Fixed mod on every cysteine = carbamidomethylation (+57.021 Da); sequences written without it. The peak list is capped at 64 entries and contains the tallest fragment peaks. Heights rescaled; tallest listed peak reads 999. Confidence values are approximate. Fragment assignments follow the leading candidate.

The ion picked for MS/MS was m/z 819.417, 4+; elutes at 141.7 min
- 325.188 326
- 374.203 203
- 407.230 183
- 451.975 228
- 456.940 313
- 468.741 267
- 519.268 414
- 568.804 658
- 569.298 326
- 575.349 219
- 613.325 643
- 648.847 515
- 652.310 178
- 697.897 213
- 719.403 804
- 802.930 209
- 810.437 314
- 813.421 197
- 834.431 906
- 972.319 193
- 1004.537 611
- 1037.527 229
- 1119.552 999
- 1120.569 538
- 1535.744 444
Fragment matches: 575.349 -> y5+, 719.403 -> y7+, 834.431 -> y8+, 1004.537 -> y10+, 1119.552 -> y11+, 1535.744 -> y15+, 325.188 -> b3+, 407.230 -> b4-NH3+, 1037.527 -> b11-H2O+
First choice: NPLVAEASTATVAAMAAAVTDTVDGLDGSLSSIR [tentative]
Measured neutral mass: 3273.639 Da

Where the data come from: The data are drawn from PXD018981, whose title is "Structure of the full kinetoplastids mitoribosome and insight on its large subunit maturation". The study covers Leishmania tarentolae and Trypanosoma cruzi cruzi. The protein sample was treated with trypsin for digestion. Instrument | Q Exactive.